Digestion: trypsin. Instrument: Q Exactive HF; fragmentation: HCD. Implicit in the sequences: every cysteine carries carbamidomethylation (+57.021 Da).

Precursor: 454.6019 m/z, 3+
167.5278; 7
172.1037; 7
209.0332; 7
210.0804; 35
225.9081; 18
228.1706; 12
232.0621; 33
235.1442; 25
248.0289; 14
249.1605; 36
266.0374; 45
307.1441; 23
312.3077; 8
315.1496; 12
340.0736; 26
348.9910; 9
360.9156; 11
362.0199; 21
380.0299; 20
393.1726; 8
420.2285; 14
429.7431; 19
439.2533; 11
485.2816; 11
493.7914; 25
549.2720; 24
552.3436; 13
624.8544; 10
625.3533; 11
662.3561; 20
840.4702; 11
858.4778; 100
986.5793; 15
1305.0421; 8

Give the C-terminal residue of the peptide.
That is lysine (K).

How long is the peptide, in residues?
11 residues long.

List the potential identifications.
IYVKPVLELCK
Reliability: very high

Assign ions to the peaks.
228.1706 is VK internal | 249.1605 is a2 | 307.1441 is y2 | 420.2285 is y3 | 429.7431 is y7++ | 439.2533 is PVLE internal | 485.2816 is y8-NH3++ | 493.7914 is y8++ | 549.2720 is y4 | 552.3436 is PVLEL internal | 624.8544 is y10++ | 625.3533 is y10++ isotope | 662.3561 is y5 | 840.4702 is y7-H2O | 858.4778 is y7 | 986.5793 is y8

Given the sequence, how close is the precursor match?
Calculated m/z: 454.6002; error: +3.7 ppm.

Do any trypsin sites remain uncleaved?
Missed cleavages: none.

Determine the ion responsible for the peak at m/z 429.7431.
m/z 429.7431 corresponds to y7++, i.e. the last 7 residues (PVLELCK), charge 2+.

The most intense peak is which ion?
m/z 858.4778 is y7: the last 7 residues (PVLELCK), charge 1+.